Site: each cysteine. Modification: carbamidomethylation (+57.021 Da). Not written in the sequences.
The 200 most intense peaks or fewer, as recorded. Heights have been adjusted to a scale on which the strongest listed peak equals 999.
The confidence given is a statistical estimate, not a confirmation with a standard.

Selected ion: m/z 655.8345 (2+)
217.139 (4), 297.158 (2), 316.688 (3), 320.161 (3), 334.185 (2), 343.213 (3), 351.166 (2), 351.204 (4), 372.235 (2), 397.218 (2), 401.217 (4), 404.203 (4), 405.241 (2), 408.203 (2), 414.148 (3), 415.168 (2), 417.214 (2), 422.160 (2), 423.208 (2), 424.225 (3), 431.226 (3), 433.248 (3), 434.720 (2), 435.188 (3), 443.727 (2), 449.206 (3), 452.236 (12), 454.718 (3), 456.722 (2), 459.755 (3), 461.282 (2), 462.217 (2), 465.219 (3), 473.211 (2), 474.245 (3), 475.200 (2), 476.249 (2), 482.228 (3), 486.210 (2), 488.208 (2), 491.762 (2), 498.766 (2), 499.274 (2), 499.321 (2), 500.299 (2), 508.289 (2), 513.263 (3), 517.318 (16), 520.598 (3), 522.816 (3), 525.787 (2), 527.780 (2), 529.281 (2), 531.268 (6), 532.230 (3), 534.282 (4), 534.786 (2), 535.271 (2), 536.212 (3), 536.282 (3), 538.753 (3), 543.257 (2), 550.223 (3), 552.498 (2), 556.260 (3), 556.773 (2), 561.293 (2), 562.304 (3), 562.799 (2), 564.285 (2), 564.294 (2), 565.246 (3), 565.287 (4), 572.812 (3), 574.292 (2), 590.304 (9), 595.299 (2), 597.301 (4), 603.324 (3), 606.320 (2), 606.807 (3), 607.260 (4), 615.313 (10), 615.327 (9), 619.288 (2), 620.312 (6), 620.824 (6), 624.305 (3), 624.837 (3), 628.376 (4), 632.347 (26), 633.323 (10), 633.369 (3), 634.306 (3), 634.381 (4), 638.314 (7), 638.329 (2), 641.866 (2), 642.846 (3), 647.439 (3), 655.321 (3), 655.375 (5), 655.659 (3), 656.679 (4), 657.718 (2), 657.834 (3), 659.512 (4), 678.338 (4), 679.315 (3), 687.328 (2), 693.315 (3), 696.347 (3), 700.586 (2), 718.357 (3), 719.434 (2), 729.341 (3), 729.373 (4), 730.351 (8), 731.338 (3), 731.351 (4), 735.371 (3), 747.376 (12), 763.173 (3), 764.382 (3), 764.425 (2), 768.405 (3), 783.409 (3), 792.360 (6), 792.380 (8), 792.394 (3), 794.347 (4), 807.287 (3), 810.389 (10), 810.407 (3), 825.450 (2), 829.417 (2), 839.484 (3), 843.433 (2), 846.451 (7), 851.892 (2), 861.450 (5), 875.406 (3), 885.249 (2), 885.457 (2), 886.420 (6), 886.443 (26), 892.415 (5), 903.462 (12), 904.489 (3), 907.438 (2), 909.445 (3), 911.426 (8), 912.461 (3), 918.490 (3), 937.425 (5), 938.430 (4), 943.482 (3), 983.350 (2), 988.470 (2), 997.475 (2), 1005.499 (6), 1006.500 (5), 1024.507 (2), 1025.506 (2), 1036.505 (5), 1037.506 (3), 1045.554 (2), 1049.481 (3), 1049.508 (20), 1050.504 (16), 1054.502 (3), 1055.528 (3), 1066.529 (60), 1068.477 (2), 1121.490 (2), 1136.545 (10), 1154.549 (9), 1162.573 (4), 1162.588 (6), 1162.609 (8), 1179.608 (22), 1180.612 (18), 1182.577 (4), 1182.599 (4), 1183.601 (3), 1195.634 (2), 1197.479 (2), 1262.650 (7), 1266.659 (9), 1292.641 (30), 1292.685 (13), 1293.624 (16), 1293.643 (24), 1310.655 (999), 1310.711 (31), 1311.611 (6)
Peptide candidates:
1. MIYGVDDVSRR [very high, 99%]
Calculated monoisotopic mass: 1309.6449 Da | Intensity explained: 67% | Cleavages seen: 8 of 10 | Neutral mass: 1309.654 Da | Order taken from the database: V8-R10
Marked peaks:
* 517.318 = y4
* 632.347 = y5
* 747.376 = y6
* 846.451 = y7
* 903.462 = y8
* 452.236 = y8^2
* 1066.529 = y9
* 1179.608 = y10
* 590.304 = y10^2
* 408.203 = b3
* 465.219 = b4
* 564.285 = b5
* 679.315 = b6
* 794.347 = b7
* 1136.545 = b10
* 500.299 = y4-NH3
* 615.327 = y5-NH3
* 729.373 = y6-H2O
* 730.351 = y6-NH3
* 829.417 = y7-NH3
* 885.457 = y8-H2O
* 886.443 = y8-NH3
* 443.727 = y8-NH3^2
* 1049.508 = y9-NH3
* 1162.588 = y10-NH3
* 875.406 = b8-H2O
* 217.139 = a2
* 1310.655 = prec
* 731.351 = y6-NH3 isotope
* 1050.504 = y9-NH3 isotope
* 1180.612 = y10 isotope

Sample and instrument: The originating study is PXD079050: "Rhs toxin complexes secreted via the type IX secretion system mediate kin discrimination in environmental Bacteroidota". The sample under study is from Chryseobacterium nematophagum. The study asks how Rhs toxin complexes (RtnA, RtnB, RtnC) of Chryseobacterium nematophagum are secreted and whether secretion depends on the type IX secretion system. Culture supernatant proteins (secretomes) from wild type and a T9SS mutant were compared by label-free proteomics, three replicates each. Sample conditions: material: culture supernatant (secreted proteins); time: overnight culture; extract: TCA precipitation. Protease: trypsin. Data were collected on timsTOF HT.